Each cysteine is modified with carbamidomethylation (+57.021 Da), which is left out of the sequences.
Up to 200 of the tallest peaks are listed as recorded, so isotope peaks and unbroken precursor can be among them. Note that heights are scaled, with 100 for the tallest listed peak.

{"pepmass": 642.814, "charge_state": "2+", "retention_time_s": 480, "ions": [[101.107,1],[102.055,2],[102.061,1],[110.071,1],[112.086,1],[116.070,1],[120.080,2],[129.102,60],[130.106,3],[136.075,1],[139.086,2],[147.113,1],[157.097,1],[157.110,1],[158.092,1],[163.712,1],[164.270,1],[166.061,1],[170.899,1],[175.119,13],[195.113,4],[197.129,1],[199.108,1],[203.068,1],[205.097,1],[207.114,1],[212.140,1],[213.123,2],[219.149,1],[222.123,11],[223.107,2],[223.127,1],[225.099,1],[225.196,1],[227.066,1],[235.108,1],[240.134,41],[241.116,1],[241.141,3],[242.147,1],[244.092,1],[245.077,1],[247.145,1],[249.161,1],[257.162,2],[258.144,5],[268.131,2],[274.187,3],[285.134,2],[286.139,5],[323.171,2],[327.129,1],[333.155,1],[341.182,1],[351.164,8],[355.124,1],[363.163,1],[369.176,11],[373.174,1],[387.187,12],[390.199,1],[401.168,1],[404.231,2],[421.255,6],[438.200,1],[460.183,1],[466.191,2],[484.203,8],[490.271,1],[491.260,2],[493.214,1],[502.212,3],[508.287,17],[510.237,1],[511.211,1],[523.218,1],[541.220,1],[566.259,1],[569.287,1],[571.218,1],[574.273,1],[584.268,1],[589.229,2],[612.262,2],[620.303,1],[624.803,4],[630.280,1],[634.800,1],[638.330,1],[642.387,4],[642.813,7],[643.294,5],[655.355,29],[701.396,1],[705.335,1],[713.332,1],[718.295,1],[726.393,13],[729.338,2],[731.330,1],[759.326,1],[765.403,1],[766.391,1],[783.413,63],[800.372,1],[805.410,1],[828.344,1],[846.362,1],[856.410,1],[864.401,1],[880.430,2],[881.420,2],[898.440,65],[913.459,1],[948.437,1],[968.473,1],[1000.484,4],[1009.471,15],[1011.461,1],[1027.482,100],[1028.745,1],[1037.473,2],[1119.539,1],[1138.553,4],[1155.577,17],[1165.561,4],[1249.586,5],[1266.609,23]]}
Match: EKEDGAFSFVR
Confidence in the match: secure, 99%
Modifications: none | Chemical formula: C57H85N15O19 | Monoisotopic mass: 1283.6146 Da | Matched intensity: 70% | Bond coverage: 10 of 10 | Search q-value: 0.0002 | Neutral mass: 1283.613 Da
Labelled peaks:
175.119 → y1
274.187 → y2
421.255 → y3
508.287 → y4
655.355 → y5
726.393 → y6
783.413 → y7
898.440 → y8
1027.482 → y9
1155.577 → y10
258.144 → b2
387.187 → b3
502.212 → b4
157.110 → y1-H2O
158.092 → y1-NH3
257.162 → y2-NH3
404.231 → y3-NH3
490.271 → y4-H2O
491.260 → y4-NH3
638.330 → y5-NH3
765.403 → y7-H2O
766.391 → y7-NH3
880.430 → y8-H2O
881.420 → y8-NH3
1009.471 → y9-H2O
1138.553 → y10-NH3
569.287 → y10-H2O²⁺
240.134 → b2-H2O
241.116 → b2-NH3
369.176 → b3-H2O
484.203 → b4-H2O
541.220 → b5-H2O
612.262 → b6-H2O
759.326 → b7-H2O
846.362 → b8-H2O
102.055 → a1
642.813 → prec²⁺
207.114 → internal-FS-CO
219.149 → internal-FV-CO
227.066 → internal-ED-H2O
235.108 → internal-FS
244.092 → internal-DGA
245.077 → internal-ED
247.145 → internal-FV
363.163 → internal-GAFS
373.174 → internal-KED
101.107 → immonium K
112.086 → immonium R-NH3
120.080 → immonium F

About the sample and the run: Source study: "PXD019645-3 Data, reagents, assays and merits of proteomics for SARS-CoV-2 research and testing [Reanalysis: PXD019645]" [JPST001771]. Recorded for this sample: material: cells. Proteins were subjected to digestion with trypsin. Instrument: Orbitrap Fusion Lumos.